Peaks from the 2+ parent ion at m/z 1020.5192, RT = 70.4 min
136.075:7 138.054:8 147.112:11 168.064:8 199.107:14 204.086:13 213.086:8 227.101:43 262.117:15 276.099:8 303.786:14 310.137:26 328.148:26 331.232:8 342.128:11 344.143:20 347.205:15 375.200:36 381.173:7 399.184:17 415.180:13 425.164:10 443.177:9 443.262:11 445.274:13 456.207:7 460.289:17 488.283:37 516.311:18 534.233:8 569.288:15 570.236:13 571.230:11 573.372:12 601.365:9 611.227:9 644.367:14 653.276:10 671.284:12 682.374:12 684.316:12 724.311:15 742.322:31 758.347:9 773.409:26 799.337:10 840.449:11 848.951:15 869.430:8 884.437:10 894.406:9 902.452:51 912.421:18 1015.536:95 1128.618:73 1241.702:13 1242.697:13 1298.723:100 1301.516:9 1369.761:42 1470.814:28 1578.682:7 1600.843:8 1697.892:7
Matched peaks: [(1298.723, "y12"), (1015.536, "y9"), (1128.618, "y10"), (902.452, "y8"), (227.101, "internal PE"), (1369.761, "y13"), (742.322, "b7"), (1470.814, "y14"), (310.137, "internal PET-H2O"), (328.148, "internal PET"), (773.409, "y7"), (344.143, "b3"), (912.421, "b9"), (516.311, "y5"), (399.184, "internal PETA"), (569.288, "internal PETAGL"), (724.311, "b7-H2O"), (848.951, "y16²⁺"), (199.107, "internal PE-CO"), (644.367, "y6"), (1242.697, "y11+i"), (570.236, "b5"), (1241.702, "y11"), (445.274, "y4"), (671.284, "b6"), (342.128, "internal DPE"), (147.112, "y1"), (799.337, "b8"), (653.276, "b6-H2O"), (884.437, "y8-H2O"), (894.406, "b9-H2O"), (443.177, "internal DPET"), (331.232, "y3"), (213.086, "internal DP"), (456.207, "internal PETAG")]
Putative peptide: LDDPETAGLILEEQANALK, high
Precursor error: -9.0 ppm; Share of listed intensity explained: 71%; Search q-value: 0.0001; From protein: MAGUK p55 subfamily member 6-like isoform X1 (LOC116295784, A0A6P8HW41); Position in protein: 23-41; Peptide ends: one end was not made by the enzyme; Residues whose order the peaks leave open: L1-D3, P4-E5, A17-L18

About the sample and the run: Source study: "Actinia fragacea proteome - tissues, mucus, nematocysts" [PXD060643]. The origin of the sample is Actinia fragacea. Sample conditions: extract: SDT buffer protein extract, trypsin digest. The proteins had been digested by trypsin. Which instrument and fragmentation? Q Exactive HF and HCD.